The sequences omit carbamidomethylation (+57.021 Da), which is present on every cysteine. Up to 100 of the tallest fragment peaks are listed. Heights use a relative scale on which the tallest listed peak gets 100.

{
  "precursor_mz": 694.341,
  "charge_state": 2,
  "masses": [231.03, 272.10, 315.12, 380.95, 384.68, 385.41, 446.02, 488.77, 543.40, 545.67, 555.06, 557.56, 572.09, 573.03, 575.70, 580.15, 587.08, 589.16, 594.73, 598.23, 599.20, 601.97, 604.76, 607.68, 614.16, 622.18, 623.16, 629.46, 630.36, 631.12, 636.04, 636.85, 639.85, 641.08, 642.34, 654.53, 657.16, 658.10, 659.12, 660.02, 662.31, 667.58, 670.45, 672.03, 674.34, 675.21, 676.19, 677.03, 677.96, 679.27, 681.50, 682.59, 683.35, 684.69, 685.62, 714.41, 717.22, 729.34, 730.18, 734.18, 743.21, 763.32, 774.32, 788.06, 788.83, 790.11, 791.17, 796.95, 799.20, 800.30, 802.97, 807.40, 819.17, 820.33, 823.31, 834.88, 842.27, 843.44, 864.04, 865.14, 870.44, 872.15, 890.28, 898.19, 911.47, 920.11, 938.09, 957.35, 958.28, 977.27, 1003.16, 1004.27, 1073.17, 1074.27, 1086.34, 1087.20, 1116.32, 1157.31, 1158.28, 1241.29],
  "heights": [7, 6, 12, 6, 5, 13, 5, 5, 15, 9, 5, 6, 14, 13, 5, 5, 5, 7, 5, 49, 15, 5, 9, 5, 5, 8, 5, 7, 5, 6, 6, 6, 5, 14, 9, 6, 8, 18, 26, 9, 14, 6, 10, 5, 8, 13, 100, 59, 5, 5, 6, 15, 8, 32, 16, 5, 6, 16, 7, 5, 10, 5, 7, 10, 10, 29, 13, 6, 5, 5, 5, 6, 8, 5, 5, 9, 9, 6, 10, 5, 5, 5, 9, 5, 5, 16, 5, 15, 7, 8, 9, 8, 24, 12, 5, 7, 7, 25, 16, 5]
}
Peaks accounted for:
  315.12 y3 +PAK
  598.23 y5 +PW
  729.34 y6 +M
  842.27 y7 +L
  957.35 y8 +D
  1086.34 y9 +E
  1157.31 y10 +A
  231.03 b2 +MV
  659.12 b6
  790.11 b7 +M
  1073.17 b9 +PW
  1241.29 b11 +PA
  580.15 y5-18
  641.08 b6-18
  599.20 y5 isotope
  660.02 b6 isotope
  730.18 y6 isotope
  791.17 b7 isotope
  843.44 y7 isotope
  958.28 y8 isotope
  1074.27 b9 isotope
  1158.28 y10 isotope
Putative peptide: MVAEDLMPWPAK (prob. 0.99)
Chemical formula: C63H98N14O17S2; From protein: UTP--glucose-1-phosphate uridylyltransferase (KP509_39G026800, A0A8T2PZY5); Position in protein: 173-184; Organism: Ceratopteris richardii

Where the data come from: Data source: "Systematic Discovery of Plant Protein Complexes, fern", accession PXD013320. The origin of the sample is Ceratopteris richardii. Experimental condition: run type: fraction series; material: frond extract; extract: native extract, size exclusion chromatography. Cleavage enzyme: trypsin. The measurements were made on Orbitrap Fusion. Fragments were measured at unit resolution, so match them within 0.5 m/z.